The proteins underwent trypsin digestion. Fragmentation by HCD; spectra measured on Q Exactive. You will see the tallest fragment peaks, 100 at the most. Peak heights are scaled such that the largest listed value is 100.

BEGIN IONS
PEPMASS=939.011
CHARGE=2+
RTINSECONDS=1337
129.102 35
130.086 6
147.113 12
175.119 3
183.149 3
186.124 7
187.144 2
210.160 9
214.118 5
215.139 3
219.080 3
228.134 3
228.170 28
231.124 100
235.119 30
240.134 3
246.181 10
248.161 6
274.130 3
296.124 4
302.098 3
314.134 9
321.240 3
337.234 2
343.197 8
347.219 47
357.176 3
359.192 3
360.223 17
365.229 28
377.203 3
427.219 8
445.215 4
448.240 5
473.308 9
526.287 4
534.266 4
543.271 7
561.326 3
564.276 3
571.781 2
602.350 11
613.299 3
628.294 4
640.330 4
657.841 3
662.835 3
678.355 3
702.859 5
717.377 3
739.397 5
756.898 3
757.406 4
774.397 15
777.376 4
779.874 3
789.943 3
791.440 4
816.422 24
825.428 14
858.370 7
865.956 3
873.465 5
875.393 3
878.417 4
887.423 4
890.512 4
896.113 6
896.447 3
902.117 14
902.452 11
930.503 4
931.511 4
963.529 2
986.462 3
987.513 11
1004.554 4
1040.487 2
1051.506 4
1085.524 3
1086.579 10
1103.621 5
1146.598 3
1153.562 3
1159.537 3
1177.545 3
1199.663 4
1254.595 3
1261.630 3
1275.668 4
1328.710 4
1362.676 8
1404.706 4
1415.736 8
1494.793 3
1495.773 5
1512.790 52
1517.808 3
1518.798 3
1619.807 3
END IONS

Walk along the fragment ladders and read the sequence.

The neutral mass calculated from the precursor m/z 939.011 and charge 2+ is 1876.007 Da.

From the C-terminus, the y series, with water plus one proton (19.018) as its origin:
y1 147.113: +128.095 = K
y2 246.181: +99.068 = V
y3 360.223: +114.042 = N
y4 473.308: +113.085 = L/I
y5 602.350: +129.042 = E
y6 717.377: +115.027 = D
y7 774.397: +57.020 = G
y8 873.465: +99.068 = V
y9 987.513: +114.048 = N
y10 1086.579: +99.066 = V
y11 1199.663: +113.084 = L/I
y12 1328.710: +129.047 = E
y13 1415.736: +87.026 = S
y14 1512.790: +97.054 = P
The last y ion falls 364.22 short of MH+, which corresponds to a gap of unknown composition

The b ladder begins at 1.007 (a proton) and is read from the N-terminus:
b2 228.170: +227.163 = possibly K + V
b3 365.229: +137.059 = H
b? 678.355: +313.126 = a gap of unknown composition
b? 791.440: +113.085 = L/I
b? 890.512: +99.072 = V
b? 1004.554: +114.042 = N
b? 1103.621: +99.067 = V
b? 1275.668: +172.047 = possibly D + G
b? 1404.706: +129.038 = E

So far the sequence reads [227.163 Da]HPSELVNVGDELNVK, with masses in place of the unread parts. L = Leu or Ile.

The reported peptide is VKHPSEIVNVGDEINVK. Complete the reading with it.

227.163 = VK (calculated 227.163)
The peptide's calculated mass is 1876.005 Da.

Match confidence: confident, 99%
Fragment ions:
y1-H2O+	129.10
y1-NH3+	130.09
y1+	147.11
internal VN-CO	186.12
b2-H2O+	210.16
internal VN	214.12
internal IN	228.13
b2+	228.17
internal HP	235.12
y2+	246.18
internal PSE-H2O	296.12
internal GDE	302.10
internal PSE	314.13
a3+	337.23
y3-NH3+	343.20
b3-H2O+	347.22
internal EIN	357.18
y3+	360.22
b3+	365.23
internal PSEI	427.22
y4+	473.31
internal PSEIV	526.29
y5+	602.35
internal PSEIVN	640.33
b6+	678.36
b13++	702.86
y6+	717.38
y14++	756.90
y14++ 13C	757.41
y7+	774.40
b7+	791.44
b15++	816.42
y15++	825.43
b16++	865.96
y8+	873.47
b8+	890.51
p-NH3++	930.50
y9+	987.51
b9+	1004.55
y10+	1086.58
b10+	1103.62
y11+	1199.66
b12+	1275.67
y12+	1328.71
b13+	1404.71
y13+	1415.74
y14-NH3+	1495.77
y14+	1512.79